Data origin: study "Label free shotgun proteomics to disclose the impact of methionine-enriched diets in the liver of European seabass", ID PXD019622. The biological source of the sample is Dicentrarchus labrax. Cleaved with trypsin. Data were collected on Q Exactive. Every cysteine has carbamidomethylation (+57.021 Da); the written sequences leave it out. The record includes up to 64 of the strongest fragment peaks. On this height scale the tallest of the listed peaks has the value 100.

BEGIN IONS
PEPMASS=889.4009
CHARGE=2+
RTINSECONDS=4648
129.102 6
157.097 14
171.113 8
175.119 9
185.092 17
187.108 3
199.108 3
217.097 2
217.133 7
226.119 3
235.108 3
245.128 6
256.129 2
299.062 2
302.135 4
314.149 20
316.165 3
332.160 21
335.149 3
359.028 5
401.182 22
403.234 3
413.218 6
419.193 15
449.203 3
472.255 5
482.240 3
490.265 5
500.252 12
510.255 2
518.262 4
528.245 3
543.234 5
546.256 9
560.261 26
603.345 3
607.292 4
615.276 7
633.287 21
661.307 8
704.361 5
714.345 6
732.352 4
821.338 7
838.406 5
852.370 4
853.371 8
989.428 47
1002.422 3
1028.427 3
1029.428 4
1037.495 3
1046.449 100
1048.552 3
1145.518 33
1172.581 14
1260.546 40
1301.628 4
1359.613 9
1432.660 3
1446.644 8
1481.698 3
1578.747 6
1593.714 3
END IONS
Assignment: SPFSVDVGPACTPGACR
Reliability: 0.99
Mods: only the fixed ones
Elemental formula: C74H116N22O25S2
Theoretical neutral mass: 1776.7923 Da
Precursor mass error: -2.9 ppm
Explained intensity: 84%
Bonds covered: 12 of 16
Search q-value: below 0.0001
Measured neutral mass: 1776.787 Da
Annotated peaks:
y10: 1046.449
y9: 989.428
y12: 1260.546
y11: 1145.518
y5: 560.261
b4-18: 401.182
b3: 332.160
b6: 633.287
b3-18: 314.149
b2: 185.092
b4: 419.193
a2: 157.097
b5-18: 500.252
y13: 1359.613
int(PFSVD): 546.256
y1: 175.119
y14: 1446.644
y6: 661.307
int(TP-28): 171.113
b6-18: 615.276
int(PF-28): 217.133
y7: 821.338
int(PF): 245.128
b7-18: 714.345
a7: 704.361
a5: 490.265
y5-17: 543.234
int(SVD): 302.135
b7: 732.352
b5: 518.262
y10-17: 1029.428
int(FSVD): 449.203
int(FS): 235.108
int(TP): 199.108
y15: 1593.714
int(SV): 187.108
int(GPA): 226.119
y2: 335.149
int(TPG): 256.129
int(FS-18): 217.097